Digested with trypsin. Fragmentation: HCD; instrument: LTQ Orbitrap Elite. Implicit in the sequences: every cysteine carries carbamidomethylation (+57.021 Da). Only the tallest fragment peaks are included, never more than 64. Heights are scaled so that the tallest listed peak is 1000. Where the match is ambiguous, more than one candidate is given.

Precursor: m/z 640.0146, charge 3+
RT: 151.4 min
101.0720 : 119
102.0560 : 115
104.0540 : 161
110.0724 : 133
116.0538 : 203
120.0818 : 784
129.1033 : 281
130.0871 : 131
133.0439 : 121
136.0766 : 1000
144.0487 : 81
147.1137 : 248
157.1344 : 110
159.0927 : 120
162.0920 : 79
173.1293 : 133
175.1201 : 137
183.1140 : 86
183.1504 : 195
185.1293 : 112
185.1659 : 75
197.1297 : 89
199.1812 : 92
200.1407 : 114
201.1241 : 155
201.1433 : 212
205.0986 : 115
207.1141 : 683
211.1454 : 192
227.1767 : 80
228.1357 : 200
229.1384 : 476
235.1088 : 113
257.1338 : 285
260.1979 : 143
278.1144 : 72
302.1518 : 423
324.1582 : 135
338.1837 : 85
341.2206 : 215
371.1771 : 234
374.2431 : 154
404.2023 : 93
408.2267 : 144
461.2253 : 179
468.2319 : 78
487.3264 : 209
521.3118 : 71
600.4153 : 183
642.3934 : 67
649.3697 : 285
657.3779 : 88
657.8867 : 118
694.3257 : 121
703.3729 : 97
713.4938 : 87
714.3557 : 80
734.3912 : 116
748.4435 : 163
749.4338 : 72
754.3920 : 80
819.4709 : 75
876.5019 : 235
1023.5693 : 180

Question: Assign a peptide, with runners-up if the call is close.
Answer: SFPLCPPEYNLLINLK
Confidence: high

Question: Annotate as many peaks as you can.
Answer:
136.0766 → imm Y
120.0818 → imm F
207.1141 → a2+
129.1033 → y1-H2O+
147.1137 → y1+
371.1771 → int PLC
341.2206 → int NLL
487.3264 → y4+
600.4153 → y5+
374.2431 → y3+
260.1979 → y2+
324.1582 → int PPE
130.0871 → y1-NH3+
133.0439 → imm C(cam)
694.3257 → int PLCPPE
102.0560 → imm E
235.1088 → b2+
657.3779 → y11++
713.4938 → y6+
468.2319 → int PLCP

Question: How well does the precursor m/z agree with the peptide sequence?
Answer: The deviation from the calculated m/z of 640.0096 is +7.8 ppm.

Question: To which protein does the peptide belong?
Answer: M-AAA protease subunit (CAALFM_C200700WA, Q5AD10), residues 133 to 148.

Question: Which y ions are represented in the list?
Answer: y1, y2, y3, y4, y5, y6 and y11.